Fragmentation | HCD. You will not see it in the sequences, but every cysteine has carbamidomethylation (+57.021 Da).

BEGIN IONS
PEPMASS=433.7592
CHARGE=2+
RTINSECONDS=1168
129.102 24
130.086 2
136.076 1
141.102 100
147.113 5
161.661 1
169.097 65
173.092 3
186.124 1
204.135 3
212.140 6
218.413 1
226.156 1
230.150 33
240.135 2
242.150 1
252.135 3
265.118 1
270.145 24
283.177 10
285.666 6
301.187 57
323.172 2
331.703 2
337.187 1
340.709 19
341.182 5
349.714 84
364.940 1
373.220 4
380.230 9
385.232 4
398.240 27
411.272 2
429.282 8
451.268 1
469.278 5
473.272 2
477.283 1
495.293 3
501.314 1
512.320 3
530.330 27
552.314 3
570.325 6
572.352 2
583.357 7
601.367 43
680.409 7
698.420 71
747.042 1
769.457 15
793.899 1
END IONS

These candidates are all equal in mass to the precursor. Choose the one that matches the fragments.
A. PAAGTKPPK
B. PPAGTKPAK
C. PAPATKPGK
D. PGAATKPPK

It is C, PAPATKPGK.

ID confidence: 99%
Explained peaks:
- 147.113: y1
- 204.135: y2
- 301.187: y3
- 429.282: y4
- 530.330: y5
- 601.367: y6
- 698.420: y7
- 349.714: y7²⁺
- 769.457: y8
- 385.232: y8²⁺
- 169.097: b2
- 337.187: b4
- 129.102: y1-H2O
- 130.086: y1-NH3
- 186.124: y2-H2O
- 283.177: y3-H2O
- 411.272: y4-H2O
- 512.320: y5-H2O
- 583.357: y6-H2O
- 680.409: y7-H2O
- 340.709: y7-H2O²⁺
- 141.102: a2
- 173.092: internal-AT
- 212.140: internal-TK-H2O
- 226.156: internal-KP
- 230.150: internal-TK
- 240.135: internal-APA
- 252.135: internal-PAT-H2O
- 270.145: internal-PAT
- 341.182: internal-APAT
- 398.240: internal-PATK
- 495.293: internal-PATKP
- 552.314: internal-PATKPG